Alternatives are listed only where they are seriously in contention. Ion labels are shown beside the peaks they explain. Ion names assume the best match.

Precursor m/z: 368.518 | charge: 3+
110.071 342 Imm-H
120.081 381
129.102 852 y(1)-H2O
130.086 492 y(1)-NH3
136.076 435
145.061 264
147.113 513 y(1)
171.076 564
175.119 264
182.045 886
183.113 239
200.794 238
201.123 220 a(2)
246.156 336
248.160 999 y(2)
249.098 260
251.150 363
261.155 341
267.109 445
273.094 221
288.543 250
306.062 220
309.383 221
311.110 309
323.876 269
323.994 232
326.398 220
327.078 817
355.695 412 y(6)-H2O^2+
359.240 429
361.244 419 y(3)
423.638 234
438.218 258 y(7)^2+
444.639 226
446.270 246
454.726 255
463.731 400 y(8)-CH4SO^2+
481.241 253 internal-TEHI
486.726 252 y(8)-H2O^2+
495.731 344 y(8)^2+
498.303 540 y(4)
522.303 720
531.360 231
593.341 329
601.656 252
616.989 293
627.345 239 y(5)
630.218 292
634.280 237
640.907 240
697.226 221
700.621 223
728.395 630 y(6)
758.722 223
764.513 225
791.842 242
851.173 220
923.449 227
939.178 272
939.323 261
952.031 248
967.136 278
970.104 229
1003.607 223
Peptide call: LDM(ox)TEHITK
Confidence: 99%
Competing matches: -
Elemental formula: C46H78N12O17S | Share of listed intensity explained: 33% | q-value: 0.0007 | Protein: Porphobilinogen deaminase, chloroplastic (CHLRE_16g663900v5, A8JFB1) | Protein positions: 218-226 | Organism: Chlamydomonas reinhardtii | Observed mass: 1102.532 Da | Order not fixed by the main ion series: none

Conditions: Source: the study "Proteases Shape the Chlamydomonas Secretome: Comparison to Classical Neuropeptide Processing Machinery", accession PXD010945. This sample is of Chlamydomonas reinhardtii origin. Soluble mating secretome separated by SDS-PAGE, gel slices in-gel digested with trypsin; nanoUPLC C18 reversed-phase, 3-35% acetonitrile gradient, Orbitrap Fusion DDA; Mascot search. Protease: trypsin. The mass spectrometer was Orbitrap Fusion.